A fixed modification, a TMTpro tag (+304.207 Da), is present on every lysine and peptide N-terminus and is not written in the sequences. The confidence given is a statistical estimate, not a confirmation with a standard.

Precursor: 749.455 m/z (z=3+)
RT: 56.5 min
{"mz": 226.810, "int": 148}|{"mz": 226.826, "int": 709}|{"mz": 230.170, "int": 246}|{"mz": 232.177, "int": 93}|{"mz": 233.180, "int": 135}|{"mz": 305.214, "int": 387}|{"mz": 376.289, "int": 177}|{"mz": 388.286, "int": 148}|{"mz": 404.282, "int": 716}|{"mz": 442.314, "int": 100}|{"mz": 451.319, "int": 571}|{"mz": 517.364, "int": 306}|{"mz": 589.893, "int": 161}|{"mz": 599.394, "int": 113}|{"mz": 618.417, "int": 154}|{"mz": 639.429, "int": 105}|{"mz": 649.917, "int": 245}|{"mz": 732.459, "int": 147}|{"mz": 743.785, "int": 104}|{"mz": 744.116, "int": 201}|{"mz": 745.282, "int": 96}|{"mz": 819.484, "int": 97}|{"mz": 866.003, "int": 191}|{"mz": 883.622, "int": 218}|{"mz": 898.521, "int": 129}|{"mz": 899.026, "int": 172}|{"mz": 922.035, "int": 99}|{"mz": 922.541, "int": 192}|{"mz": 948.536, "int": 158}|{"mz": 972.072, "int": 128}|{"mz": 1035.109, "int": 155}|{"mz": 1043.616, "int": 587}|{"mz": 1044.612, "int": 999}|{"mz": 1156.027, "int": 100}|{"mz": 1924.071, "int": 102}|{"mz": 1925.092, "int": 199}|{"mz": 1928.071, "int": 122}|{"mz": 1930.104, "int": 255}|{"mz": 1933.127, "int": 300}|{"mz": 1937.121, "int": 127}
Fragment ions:
- 305.214: intact tag
- 376.289: a1
- 404.282: b1
- 442.314: y2^2
- 451.319: y1
- 517.364: b2
- 599.394: y5^2
- 618.417: b3
- 649.917: y6^2
- 732.459: b4
- 743.785: precursor-NH3^3
- 744.116: precursor-NH3^3 iso1
- 819.484: b5
- 883.622: y2
- 898.521: b11^2
- 899.026: b11^2 iso1
- 922.035: y11^2
- 922.541: y11^2 iso1
- 948.536: b6
Top candidate: VLTNSETNSIKK 0.99
Modified residues: only the fixed ones
Molecular formula: C80[13C]21H175N19[15N]6O30
Monoisotopic mass: 2245.3463 Da
Share of listed intensity explained: 46%
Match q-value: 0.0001
Residues whose order the peaks leave open: N8-I10

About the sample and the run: The digesting enzyme was trypsin. Which instrument? Orbitrap Fusion Lumos.